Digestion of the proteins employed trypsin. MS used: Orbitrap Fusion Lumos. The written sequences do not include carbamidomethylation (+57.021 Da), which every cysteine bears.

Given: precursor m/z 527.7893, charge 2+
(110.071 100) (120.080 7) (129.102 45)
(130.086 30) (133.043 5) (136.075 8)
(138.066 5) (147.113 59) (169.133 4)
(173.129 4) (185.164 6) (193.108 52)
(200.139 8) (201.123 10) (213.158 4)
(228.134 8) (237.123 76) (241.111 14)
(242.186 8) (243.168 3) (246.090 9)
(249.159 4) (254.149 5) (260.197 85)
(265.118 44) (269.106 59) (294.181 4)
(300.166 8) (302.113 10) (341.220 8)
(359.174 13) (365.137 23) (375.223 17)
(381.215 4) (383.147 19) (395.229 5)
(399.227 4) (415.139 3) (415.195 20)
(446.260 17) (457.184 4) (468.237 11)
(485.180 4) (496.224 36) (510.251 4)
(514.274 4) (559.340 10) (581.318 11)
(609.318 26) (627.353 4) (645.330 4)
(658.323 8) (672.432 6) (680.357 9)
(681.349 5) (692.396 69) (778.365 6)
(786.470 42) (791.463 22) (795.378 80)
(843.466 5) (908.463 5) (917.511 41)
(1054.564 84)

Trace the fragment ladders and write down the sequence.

The precursor, m/z 527.7893 with charge state 2+, has neutral mass 1053.564 Da.

y series, C-terminal residue first, counted from water plus a proton (19.018):
y1 147.113: +128.095 = K
y2 260.197: +113.084 = L/I
y3 375.223: +115.026 = D
y4 446.260: +71.037 = A
y5 559.340: +113.080 = L/I
y6 672.432: +113.092 = L/I
y7 786.470: +114.038 = N
y8 917.511: +131.041 = M
From: last y ion; to: whole peptide (MH+); difference: 137.06 = H

Start at 1.007 (a proton) and follow the b series from the N-terminus:
b2 269.106: +268.099 = maybe H + M; order not shown
b3 383.147: +114.041 = N
b5 609.318: +226.171 = maybe L/I + L/I
b6 680.357: +71.039 = A
b7 795.378: +115.021 = D
b8 908.463: +113.085 = L/I
Interval from the last b ion to the full peptide (MH+ less H2O): 128.10 = K

Result: HMNLLADLK, 1053.564 Da (calculated). The mass differences alone cannot distinguish L from I.

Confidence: 0.99
Marked peaks:
m/z 110.071: imm(H)
m/z 129.102: y1-H2O+
m/z 130.086: y1-NH3+
m/z 147.113: y1+
m/z 200.139: NL-CO internal
m/z 228.134: NL internal
m/z 241.111: a2+
m/z 242.186: y2-H2O+
m/z 243.168: y2-NH3+
m/z 246.090: MN internal
m/z 260.197: y2+
m/z 269.106: b2+
m/z 341.220: NLL internal
m/z 359.174: MNL internal
m/z 365.137: b3-H2O+
m/z 375.223: y3+
m/z 383.147: b3+
m/z 446.260: y4+
m/z 559.340: y5+
m/z 581.318: a5+
m/z 609.318: b5+
m/z 672.432: y6+
m/z 680.357: b6+
m/z 786.470: y7+
m/z 795.378: b7+
m/z 908.463: b8+
m/z 917.511: y8+
m/z 1054.564: parent+